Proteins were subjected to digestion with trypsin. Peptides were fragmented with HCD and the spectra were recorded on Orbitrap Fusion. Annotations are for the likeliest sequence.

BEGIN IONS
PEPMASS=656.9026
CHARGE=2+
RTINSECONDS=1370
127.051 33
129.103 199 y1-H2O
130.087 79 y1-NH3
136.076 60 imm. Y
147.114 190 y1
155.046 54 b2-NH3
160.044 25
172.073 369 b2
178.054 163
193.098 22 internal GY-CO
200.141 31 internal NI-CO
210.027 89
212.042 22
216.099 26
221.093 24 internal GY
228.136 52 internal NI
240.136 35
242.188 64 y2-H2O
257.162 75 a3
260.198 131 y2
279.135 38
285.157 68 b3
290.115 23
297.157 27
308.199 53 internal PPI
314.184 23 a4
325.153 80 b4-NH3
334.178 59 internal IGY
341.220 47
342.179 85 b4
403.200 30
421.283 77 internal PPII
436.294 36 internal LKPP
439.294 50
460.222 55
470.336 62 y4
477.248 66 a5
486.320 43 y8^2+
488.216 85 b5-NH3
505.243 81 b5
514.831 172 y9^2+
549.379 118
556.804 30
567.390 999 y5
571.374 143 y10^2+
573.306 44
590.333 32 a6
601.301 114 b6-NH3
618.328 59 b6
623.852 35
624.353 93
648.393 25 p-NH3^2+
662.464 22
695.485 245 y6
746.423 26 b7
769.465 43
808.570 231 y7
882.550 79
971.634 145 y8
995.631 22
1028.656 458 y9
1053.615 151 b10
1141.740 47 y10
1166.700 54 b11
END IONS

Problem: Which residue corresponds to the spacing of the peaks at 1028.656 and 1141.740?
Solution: The match is leucine or isoleucine (L/I): gap 113.084, residue mass 113.084.

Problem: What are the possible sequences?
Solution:
1. GNIGYLKPPIIK (very high, 99%)

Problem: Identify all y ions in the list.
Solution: y1, y2, y4, y5, y6, y7, y8, y9 and y10.

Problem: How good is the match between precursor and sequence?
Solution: By calculation the m/z is 656.9030, which means an error of -0.6 ppm.